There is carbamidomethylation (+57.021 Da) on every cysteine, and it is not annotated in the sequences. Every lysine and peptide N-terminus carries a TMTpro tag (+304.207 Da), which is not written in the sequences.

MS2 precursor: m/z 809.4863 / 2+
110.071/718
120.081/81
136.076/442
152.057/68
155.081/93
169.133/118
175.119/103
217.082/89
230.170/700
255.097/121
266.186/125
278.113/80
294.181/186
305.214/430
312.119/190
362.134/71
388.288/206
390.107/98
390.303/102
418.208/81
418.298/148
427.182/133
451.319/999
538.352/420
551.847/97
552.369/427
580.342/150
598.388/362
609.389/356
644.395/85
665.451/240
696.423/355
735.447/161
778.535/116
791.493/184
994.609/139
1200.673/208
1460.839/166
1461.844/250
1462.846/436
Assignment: IGPVLVSVNPYR 45%; alternatively anything else 55%
Measured neutral mass: 1616.958 Da
Marked peaks: 175.119 y1; 1200.673 y11; 418.298 b1; 418.208 y3-NH3; 390.303 a1; 136.076 imm Y; 305.214 tag ion

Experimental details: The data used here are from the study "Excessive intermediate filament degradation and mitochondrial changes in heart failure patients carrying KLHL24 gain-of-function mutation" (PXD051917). Organism(s): Homo sapiens. Proteolytic enzyme: trypsin. These are HCD spectra acquired on Orbitrap Exploris 480.